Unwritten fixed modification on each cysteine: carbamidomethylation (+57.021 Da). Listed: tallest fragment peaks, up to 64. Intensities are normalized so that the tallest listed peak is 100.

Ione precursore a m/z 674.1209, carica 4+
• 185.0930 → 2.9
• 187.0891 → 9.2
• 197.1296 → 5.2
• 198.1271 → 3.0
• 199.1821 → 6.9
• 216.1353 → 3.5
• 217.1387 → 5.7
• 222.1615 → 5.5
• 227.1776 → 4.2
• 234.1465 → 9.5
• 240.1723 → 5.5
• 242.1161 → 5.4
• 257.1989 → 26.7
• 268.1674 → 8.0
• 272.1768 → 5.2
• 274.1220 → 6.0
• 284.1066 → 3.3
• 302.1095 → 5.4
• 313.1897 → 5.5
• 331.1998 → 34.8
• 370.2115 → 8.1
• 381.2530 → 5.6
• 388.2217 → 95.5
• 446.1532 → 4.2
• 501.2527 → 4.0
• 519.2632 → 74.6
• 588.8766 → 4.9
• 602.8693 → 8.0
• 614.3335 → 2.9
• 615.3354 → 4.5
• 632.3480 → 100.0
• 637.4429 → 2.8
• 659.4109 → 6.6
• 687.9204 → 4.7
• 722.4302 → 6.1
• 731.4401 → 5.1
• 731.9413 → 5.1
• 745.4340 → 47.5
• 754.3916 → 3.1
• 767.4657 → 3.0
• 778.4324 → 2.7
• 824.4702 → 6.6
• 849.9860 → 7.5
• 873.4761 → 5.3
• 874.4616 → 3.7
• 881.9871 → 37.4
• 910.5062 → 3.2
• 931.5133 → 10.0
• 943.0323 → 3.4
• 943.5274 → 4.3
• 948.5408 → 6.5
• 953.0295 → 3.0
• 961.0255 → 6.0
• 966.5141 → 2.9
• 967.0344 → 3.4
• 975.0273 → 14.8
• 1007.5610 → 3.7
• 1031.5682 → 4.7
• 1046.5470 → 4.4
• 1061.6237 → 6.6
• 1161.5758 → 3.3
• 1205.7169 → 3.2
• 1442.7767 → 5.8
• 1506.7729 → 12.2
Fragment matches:
632.3480 → y6+
388.2217 → y4+
519.2632 → y5+
745.4340 → y7+
881.9871 → b17++
331.1998 → y3+
257.1989 → b2+
975.0273 → b18++
931.5133 → y8+
234.1465 → y2+
370.2115 → y4-H2O+
602.8693 → b11++
268.1674 → internal PVA
199.1821 → internal LL-CO
659.4109 → b12++
824.4702 → b16++
722.4302 → b14-H2O++
381.2530 → internal PVAL
313.1897 → y3-H2O+
240.1723 → b2-NH3+
242.1161 → internal GPS
873.4761 → b17-NH3++
197.1296 → internal PV
731.9413 → b14++ isotope
731.4401 → b14++
1031.5682 → b19++
687.9204 → b13++
1046.5470 → y9+
227.1776 → internal LL
501.2527 → y5-H2O+
216.1353 → y2-H2O+
1161.5758 → y10+
966.5141 → b18-NH3++
185.0930 → internal PS
614.3335 → y6-H2O+
637.4429 → b6+
Proposed sequence: KKPVALLM[+15.9949]HGLLGSADDWLLMGPSK - high
Share of listed intensity explained: 81% | Stretches of unproven order: P3-L6, L7-L11, S24-K25

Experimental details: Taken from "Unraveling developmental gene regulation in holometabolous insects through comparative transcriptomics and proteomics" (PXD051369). The sample originates from Bombyx mori. Conditions of this sample: material: whole animal; time: egg, freshly laid (white); stage: egg. Digest: trypsin. Instrument = Orbitrap Exploris 480; fragmentation = HCD.